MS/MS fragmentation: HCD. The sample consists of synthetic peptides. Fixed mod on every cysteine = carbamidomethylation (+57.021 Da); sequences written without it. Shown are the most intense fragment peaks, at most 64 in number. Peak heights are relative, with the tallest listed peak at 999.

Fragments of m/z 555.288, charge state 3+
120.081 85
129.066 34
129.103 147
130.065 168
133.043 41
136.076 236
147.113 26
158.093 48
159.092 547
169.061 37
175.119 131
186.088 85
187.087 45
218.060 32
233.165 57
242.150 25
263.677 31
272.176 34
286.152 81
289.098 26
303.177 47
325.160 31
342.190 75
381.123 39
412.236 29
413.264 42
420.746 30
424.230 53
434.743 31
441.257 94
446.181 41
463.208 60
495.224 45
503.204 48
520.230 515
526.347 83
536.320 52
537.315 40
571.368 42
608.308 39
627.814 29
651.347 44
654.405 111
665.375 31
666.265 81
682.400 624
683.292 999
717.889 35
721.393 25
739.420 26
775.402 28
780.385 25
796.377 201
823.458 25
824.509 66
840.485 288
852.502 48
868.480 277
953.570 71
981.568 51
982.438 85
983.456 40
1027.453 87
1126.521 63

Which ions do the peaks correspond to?
683.292 = y5; 682.400 = b6; 159.092 = W immonium; 520.230 = y4; 840.485 = a7; 868.480 = b7; 136.076 = Y immonium; 796.377 = y6; 175.119 = y1; 654.405 = a6; 441.257 = b4; 186.088 = b2; 286.152 = y2-NH3; 666.265 = y5-NH3; 342.190 = b3; 953.570 = a8; 463.208 = y3; 424.230 = b4-NH3; 981.568 = b8; 503.204 = y4-NH3; 158.093 = a2; 303.177 = y2; 413.264 = a4; 446.181 = y3-NH3; 133.043 = C(cam) immonium; 537.315 = b5-NH3; 381.123 = YGC internal; 169.061 = b2-NH3; 218.060 = GC internal; 665.375 = b6-NH3; 325.160 = b3-NH3; 434.743 = b7^2; 775.402 = y12^2; 289.098 = CQ internal; 242.150 = IQ internal

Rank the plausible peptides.
NARVIQWLYGCQR - secure, 99%
Probably mixed in: GQLLKVSCEDTLFR/3 at m/z 555.96, with 536.320 = y4; 651.347 = y5; 780.385 = y6; 1027.453 = y8; 1126.521 = y9